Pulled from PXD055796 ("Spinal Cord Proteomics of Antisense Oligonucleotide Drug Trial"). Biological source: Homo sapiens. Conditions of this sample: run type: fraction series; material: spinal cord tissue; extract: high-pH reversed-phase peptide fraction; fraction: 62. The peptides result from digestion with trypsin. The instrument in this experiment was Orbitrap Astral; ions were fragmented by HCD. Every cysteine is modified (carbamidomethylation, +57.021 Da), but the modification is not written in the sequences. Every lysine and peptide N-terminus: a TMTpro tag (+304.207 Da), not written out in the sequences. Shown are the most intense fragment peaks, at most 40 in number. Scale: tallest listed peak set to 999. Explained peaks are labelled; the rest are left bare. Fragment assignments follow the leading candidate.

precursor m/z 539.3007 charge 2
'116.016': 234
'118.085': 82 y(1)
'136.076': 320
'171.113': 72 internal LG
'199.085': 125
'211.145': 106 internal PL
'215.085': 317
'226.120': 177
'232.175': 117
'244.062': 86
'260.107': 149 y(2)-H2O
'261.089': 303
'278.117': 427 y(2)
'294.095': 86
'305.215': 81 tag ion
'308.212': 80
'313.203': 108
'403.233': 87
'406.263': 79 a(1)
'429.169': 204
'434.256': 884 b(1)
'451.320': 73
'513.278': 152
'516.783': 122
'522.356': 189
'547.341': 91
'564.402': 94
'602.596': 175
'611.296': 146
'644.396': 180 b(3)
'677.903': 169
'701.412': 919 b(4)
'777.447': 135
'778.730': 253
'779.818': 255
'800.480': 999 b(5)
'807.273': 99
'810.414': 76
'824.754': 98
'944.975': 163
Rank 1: EPLGVCV [firm]
Modified residues: only the fixed ones
Molecular formula: C41[13C]7H81N9[15N]2O14S
Monoisotopic mass: 1076.5861 Da
Precursor error: +0.7 ppm
Cleavages seen: 5 of 6
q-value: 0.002
Protein match: 4-trimethylaminobutyraldehyde dehydrogenase (ALDH9A1, P49189)
Position in protein: 145-151
Organism: Homo sapiens